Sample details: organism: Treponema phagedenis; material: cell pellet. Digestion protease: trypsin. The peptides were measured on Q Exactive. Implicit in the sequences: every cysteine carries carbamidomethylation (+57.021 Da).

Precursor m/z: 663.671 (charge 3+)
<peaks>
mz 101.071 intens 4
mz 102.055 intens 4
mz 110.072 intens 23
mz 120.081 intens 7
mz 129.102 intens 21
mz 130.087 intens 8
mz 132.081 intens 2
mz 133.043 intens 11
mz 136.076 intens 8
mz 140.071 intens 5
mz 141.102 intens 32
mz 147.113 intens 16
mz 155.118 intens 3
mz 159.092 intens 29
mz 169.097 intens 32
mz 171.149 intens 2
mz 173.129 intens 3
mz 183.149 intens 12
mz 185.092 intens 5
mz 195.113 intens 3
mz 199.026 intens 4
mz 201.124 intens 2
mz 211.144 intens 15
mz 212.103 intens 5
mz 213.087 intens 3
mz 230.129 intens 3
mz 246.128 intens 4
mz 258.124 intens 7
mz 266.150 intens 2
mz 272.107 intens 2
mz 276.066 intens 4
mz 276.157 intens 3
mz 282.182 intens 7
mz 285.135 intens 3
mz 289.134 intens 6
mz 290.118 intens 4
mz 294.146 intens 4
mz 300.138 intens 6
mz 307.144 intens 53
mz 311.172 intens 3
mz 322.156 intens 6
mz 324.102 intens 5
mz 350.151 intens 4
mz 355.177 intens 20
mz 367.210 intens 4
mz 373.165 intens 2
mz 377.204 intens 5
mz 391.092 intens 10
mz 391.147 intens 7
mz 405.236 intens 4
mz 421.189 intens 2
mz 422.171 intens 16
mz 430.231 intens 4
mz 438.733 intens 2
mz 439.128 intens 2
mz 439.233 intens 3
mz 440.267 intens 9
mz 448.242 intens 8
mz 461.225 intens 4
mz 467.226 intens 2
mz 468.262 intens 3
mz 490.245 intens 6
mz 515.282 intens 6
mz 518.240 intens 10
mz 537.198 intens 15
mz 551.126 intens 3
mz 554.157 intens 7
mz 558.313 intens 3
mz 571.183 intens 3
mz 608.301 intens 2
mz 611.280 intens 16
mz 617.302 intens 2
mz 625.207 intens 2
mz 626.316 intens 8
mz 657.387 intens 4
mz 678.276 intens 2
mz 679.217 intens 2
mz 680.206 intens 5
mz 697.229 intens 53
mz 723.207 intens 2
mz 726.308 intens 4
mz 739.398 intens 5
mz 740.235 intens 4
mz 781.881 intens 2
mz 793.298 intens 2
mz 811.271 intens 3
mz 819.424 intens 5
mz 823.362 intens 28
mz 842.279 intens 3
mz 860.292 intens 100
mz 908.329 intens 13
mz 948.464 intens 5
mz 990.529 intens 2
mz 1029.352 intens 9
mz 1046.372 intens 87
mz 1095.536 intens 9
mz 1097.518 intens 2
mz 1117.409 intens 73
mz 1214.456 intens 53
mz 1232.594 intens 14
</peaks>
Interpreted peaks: 110.07 imm(H), 129.10 y1-H2O, 147.11 y1, 1232.59 y11, 1095.54 y10, 448.24 y4, 626.32 b6-H2O, 130.09 y1-NH3, 120.08 imm(F), 515.28 b5, 212.10 b2-H2O, 377.20 y3, 948.46 y9, 819.42 y8, 739.40 b7-H2O, 101.07 a1, 102.06 imm(E), 430.23 y4-H2O, 276.16 y2, 213.09 b2-NH3, 311.17 b3-H2O, 438.73 b8-H2O^2
Peptide candidates: {"QTVVSEIHFEGNTVATEK": "high, 90%"}
Modified residues: none; Molecular formula: C86H137N23O31; Calculated monoisotopic mass: 1987.9851 Da; Matched intensity: 16%; Bonds covered: 9 of 17; Residues whose order the peaks leave open: Q1-S5, E6-I7, G11-V14
Probably co-isolated: IPAWYCDDCK (2+, m/z 664.28): 211.14 b2, 282.18 b3, 307.14 y2, 422.17 y3, 468.26 b4, 537.20 y4, 697.23 y5, 860.29 y6, 1046.37 y7, 1117.41 y8, 1214.46 y9